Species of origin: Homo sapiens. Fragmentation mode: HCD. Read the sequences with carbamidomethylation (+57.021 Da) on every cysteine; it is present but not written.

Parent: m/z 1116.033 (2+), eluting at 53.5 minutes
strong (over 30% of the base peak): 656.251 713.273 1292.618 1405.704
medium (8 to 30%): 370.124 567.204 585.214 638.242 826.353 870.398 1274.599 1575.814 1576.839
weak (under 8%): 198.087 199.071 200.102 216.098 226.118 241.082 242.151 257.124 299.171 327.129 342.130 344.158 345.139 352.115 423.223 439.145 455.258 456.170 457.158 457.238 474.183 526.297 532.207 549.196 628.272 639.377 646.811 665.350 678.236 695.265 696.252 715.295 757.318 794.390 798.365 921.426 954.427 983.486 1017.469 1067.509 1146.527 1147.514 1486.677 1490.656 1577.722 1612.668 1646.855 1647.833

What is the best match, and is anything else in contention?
{"(pyro)-QEESQAGIIPQLCEELFEK": "firm, 99%"}

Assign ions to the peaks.
198.087 internal-SQ-H2O
200.102 internal-QA
216.098 internal-SQ
226.118 internal-PQ
241.082 b2
242.151 internal-QL
257.124 internal-QAG
327.129 internal-ESQ-H2O
342.130 a3
344.158 internal-SQAG
345.139 internal-ESQ
352.115 b3-H2O
370.124 b3
423.223 y3
439.145 b4-H2O
457.158 b4
474.183 internal-EESQ
532.207 internal-LCEE
567.204 b5-H2O
585.214 b5
628.272 internal-PQLCE
638.242 b6-H2O
646.811 y10^2
656.251 b6
665.350 y5
695.265 b7-H2O
696.252 b7-NH3
713.273 b7
757.318 internal-PQLCEE
794.390 y6
798.365 a8
826.353 b8
921.426 b9-H2O
954.427 y7
1067.509 y8
1147.514 b11-NH3
1274.599 y10-H2O
1292.618 y10
1405.704 y11
1575.814 y13
1646.855 y14